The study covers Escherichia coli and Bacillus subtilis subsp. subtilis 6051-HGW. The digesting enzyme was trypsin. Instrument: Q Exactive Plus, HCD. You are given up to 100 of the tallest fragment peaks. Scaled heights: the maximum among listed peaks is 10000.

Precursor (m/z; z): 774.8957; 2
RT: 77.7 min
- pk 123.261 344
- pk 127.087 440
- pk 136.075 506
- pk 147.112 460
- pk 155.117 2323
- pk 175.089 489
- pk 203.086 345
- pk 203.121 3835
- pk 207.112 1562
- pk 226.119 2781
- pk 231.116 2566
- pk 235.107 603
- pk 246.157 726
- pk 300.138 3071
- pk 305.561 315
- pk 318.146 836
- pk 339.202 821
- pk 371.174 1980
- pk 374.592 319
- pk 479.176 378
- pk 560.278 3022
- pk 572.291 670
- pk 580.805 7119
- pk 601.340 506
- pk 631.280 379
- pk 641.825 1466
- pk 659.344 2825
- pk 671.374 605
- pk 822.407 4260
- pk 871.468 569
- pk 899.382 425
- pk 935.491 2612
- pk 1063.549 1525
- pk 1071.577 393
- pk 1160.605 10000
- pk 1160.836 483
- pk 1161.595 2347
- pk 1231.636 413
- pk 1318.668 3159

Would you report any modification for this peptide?
No.

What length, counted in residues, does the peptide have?
Its length is 14 residues.

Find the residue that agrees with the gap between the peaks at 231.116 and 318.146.
Taking the difference yields 87.030, in agreement with serine (S), residue mass 87.032.

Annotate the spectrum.
imm. Y	136.075
a2	203.121
int PQ	226.119
b2	231.116
y2	246.157
b3-H2O	300.138
b3	318.146
int PQL	339.202
b4-H2O	371.174
y5	560.278
y10-NH3++	572.291
y10++	580.805
y6	659.344
y7	822.407
y8	935.491
y9	1063.549
y10	1160.605
y11	1231.636
y12	1318.668

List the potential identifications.
#1 VMSAPQLYVGQEAR: 0.99

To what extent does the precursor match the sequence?
The calculated value is m/z 774.8956, and the resulting error is +0.2 ppm.